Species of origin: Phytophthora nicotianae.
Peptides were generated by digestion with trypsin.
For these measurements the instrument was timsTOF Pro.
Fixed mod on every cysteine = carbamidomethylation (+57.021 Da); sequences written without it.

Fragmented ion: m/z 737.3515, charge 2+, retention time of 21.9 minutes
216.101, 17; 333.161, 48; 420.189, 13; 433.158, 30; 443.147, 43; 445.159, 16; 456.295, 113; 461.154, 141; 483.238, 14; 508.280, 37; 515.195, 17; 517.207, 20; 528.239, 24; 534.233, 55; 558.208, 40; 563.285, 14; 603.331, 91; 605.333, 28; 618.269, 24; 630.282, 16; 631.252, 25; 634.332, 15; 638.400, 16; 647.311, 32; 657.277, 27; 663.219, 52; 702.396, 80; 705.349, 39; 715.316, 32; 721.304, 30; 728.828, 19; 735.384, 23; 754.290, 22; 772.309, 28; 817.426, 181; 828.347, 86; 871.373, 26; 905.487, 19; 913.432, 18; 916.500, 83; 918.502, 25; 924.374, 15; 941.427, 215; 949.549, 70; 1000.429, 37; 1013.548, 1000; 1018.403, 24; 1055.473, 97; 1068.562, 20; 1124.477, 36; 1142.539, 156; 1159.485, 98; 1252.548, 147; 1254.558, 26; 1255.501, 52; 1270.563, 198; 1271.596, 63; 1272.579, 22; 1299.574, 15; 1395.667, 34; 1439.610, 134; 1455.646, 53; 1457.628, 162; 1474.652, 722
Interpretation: SDEEPVDVM[+15.9949]PAIR (99%)
Monoisotopic mass: 1472.6817 Da
Mass error: +4.6 ppm
Share of listed intensity explained: 42%
Backbone bonds with an ion: 7 of 12
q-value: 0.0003
Neutral mass: 1472.688 Da
Order not fixed by the main ion series: S1-E4, P10-I12
Fragment annotation: 456.295 [y4+] | 603.331 [y5+] | 702.396 [y6+] | 817.426 [y7+] | 916.500 [y8+] | 1013.548 [y9+] | 461.154 [b4+] | 558.208 [b5+] | 657.277 [b6+] | 772.309 [b7+] | 871.373 [b8+] | 1018.403 [b9+] | 1299.574 [b12+] | 638.400 [y6-CH4SO+] | 949.549 [y9-CH4SO+] | 563.285 [y10-NH3++] | 443.147 [b4-H2O+] | 754.290 [b7-H2O+] | 433.158 [a4+] | 1271.596 [a12+] | 705.349 [prec-CH4SO++]